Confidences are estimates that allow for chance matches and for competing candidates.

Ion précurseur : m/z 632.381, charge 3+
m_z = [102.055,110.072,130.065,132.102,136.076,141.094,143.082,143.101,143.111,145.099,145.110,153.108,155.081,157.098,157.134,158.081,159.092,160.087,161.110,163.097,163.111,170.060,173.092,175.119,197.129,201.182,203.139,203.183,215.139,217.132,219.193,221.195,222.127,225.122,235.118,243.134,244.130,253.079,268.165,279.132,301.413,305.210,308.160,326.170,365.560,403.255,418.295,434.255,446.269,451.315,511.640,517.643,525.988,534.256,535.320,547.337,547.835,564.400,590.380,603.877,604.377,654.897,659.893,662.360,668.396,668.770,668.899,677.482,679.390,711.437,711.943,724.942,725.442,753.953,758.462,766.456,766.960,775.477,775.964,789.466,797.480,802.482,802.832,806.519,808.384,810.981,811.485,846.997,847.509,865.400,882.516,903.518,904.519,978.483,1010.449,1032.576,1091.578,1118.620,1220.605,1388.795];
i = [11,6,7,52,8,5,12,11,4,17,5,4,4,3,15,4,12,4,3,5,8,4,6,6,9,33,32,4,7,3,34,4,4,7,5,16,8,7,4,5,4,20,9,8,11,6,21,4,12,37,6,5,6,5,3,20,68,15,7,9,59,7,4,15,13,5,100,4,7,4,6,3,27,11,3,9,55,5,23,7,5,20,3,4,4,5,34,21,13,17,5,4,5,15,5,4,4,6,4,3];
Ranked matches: {"(itraq8)-LEDK(itraq8)LELTAAAI": "99%"}
Molecular formula: C71[13C]14H147N19[15N]2O26
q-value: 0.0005
Source protein: Putative collagen alpha-1(V) chain isoform X2 (C7M84_023331, A0A3R7MIH1)
Protein's organism: Penaeus vannamei
Interpreted peaks:
132.102,y1
203.139,y2
418.295,b1
547.337,b2
662.360,b3
547.835,b4++
604.377,b5++
668.899,b6++
725.442,b7++
775.964,b8++
811.485,b9++
846.997,b10++
882.516,b11++
659.893,b6-H2O++
766.960,b8-H2O++
802.482,b9-H2O++
143.082,int(AA)
155.081,int(TA-H2O)
173.092,int(TA)
197.129,int(LT-H2O)
215.139,int(LT)
225.122,int(LE-H2O)
243.134,int(LE)
244.130,int(TAA)
102.055,imm E
305.210,tag ion

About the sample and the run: The origin of the sample is Penaeus vannamei. Conditions of this sample: material: hepatopancreas; treatment: white spot syndrome virus infection; time: 12 h post infection. The enzyme used for digestion was trypsin. Measurements were performed with Q Exactive HF as the instrument.